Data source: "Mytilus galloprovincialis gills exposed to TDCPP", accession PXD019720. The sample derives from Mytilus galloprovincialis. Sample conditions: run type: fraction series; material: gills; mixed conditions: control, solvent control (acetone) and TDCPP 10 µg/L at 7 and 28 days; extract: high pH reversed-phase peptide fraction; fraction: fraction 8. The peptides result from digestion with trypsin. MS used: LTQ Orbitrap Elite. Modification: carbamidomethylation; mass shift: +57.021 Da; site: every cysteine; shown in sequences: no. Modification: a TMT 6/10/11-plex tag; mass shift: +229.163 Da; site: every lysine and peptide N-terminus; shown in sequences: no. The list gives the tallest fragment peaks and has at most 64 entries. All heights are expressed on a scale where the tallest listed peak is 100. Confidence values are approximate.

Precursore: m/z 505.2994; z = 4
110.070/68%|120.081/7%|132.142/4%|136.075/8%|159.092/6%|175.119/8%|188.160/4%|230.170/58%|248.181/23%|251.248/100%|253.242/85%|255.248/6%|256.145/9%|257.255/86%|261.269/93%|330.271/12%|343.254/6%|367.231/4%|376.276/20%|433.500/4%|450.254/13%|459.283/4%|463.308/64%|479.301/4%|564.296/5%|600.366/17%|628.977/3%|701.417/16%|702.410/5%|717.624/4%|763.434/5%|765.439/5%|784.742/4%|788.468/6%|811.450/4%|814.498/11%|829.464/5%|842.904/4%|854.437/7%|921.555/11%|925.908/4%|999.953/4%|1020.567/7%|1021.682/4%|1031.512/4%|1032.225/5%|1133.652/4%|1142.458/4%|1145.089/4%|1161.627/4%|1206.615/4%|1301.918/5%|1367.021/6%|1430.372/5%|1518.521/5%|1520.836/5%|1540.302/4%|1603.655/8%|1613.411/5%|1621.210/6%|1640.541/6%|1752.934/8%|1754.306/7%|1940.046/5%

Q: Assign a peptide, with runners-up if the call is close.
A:
1. GYNKPWLTHSK (confidence 0.99)

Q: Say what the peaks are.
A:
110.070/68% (imm H)|120.081/7% (?)|132.142/4% (?)|136.075/8% (imm Y)|159.092/6% (imm W)|175.119/8% (?)|188.160/4% (?)|230.170/58% (intact tag)|248.181/23% (?)|251.248/100% (?)|253.242/85% (?)|255.248/6% (?)|256.145/9% (?)|257.255/86% (?)|261.269/93% (?)|330.271/12% (?)|343.254/6% (?)|367.231/4% (?)|376.276/20% (y1)|433.500/4% (?)|450.254/13% (b2)|459.283/4% (?)|463.308/64% (y2)|479.301/4% (?)|564.296/5% (b3)|600.366/17% (y3)|628.977/3% (?)|701.417/16% (y4)|702.410/5% (?)|717.624/4% (?)|763.434/5% (?)|765.439/5% (?)|784.742/4% (?)|788.468/6% (?)|811.450/4% (?)|814.498/11% (y5)|829.464/5% (?)|842.904/4% (?)|854.437/7% (?)|921.555/11% (b4)|925.908/4% (?)|999.953/4% (?)|1020.567/7% (?)|1021.682/4% (?)|1031.512/4% (?)|1032.225/5% (?)|1133.652/4% (?)|1142.458/4% (?)|1145.089/4% (?)|1161.627/4% (?)|1206.615/4% (?)|1301.918/5% (?)|1367.021/6% (?)|1430.372/5% (?)|1518.521/5% (?)|1520.836/5% (?)|1540.302/4% (?)|1603.655/8% (?)|1613.411/5% (?)|1621.210/6% (?)|1640.541/6% (?)|1752.934/8% (?)|1754.306/7% (?)|1940.046/5% (?)

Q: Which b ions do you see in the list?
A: b2, b3 and b4.

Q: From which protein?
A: Uncharacterized protein (MGAL_10B058579, A0A8B6CFP2), residues 93 to 103; the same sequence is also encoded elsewhere (other genes: 1).

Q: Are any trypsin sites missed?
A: No.